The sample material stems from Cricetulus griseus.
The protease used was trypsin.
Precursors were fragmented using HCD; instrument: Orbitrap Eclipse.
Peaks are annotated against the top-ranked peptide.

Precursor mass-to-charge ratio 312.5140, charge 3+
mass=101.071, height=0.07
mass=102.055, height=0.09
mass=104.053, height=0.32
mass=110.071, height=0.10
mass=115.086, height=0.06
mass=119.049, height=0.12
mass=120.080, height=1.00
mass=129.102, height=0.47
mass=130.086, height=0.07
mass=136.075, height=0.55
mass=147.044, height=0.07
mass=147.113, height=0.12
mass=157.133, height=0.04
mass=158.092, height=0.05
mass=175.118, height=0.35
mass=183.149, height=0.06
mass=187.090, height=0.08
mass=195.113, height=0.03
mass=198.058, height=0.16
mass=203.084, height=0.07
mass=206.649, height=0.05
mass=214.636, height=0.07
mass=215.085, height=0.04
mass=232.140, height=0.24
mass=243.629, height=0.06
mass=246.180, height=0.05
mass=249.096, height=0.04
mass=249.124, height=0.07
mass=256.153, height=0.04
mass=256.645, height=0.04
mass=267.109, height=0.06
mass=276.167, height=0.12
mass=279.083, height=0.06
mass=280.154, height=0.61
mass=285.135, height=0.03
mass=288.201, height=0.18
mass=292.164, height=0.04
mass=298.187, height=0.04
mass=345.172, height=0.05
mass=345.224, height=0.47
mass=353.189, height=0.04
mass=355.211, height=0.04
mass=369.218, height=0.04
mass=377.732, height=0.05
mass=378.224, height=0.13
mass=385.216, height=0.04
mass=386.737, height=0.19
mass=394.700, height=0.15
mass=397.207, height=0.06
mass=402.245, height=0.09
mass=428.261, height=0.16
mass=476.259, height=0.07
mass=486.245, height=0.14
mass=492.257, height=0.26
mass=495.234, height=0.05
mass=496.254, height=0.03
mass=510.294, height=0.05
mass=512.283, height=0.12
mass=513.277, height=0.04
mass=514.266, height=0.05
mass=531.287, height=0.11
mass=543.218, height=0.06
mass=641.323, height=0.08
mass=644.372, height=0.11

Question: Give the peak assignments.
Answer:
175.118 y1+ +R
288.201 y2+ +I
402.245 y3+ +N
531.287 y4+ +E
644.372 y5+ +I
386.737 y6++ +K
292.164 b2+ +YK
158.092 y1-NH3+
385.216 y3-NH3+
513.277 y4-H2O+
377.732 y6-H2O++
378.224 y6-NH3++
102.055 E immonium
136.075 Y immonium

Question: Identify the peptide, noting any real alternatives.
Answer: YKIENIR (confidence 99%)

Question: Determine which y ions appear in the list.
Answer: y1, y2, y3, y4, y5 and y6.

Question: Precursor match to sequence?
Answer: m/z (calc) = 312.5151; error = -3.7 ppm.

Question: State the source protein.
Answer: Ubiquitin carboxyl-terminal hydrolase (Uchl5, G3HUN1), residues 281 to 287.